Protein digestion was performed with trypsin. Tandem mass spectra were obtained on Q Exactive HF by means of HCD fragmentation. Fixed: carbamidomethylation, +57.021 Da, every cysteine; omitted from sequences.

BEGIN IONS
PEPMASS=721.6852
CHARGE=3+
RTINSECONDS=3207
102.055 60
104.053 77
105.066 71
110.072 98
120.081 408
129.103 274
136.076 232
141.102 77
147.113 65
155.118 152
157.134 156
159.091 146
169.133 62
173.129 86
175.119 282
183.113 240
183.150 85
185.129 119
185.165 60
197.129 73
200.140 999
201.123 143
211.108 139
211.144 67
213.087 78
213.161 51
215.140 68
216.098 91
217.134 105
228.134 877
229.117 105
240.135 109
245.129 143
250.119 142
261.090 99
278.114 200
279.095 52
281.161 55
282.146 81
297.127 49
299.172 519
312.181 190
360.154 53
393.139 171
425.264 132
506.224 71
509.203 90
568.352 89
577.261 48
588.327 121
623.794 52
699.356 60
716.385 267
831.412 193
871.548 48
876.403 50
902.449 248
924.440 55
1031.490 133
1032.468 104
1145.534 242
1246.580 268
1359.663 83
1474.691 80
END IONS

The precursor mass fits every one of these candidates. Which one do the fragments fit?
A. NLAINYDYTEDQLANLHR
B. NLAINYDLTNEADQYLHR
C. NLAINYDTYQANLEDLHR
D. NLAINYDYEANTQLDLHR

The peptide is NLAINYDLTNEADQYLHR (B). Ion matches (b and y): 8 for A, 16 for B, 8 for C and 8 for D.

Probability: 99%
Peak labels:
Imm-E	102.055
Imm-H	110.072
Imm-Y	136.076
internal LA-CO	157.134
y1	175.119
internal LA	185.129
internal LT-H2O	197.129
a2	200.140
internal DL-CO	201.123
b2-NH3	211.108
internal LT	215.140
internal TN	216.098
b2	228.134
internal DL	229.117
internal NY-CO	250.119
internal NY	278.114
internal YD	279.095
b3-H2O	281.161
b3-NH3	282.146
b3	299.172
y2	312.181
internal NYD	393.139
y3	425.264
internal INYD	506.224
y4	588.327
y10++	623.794
y5-NH3	699.356
y5	716.385
y6	831.412
y14++	876.403
y7	902.449
y15-NH3++	924.440
y8	1031.490
y9	1145.534
y10	1246.580
y11	1359.663
y12	1474.691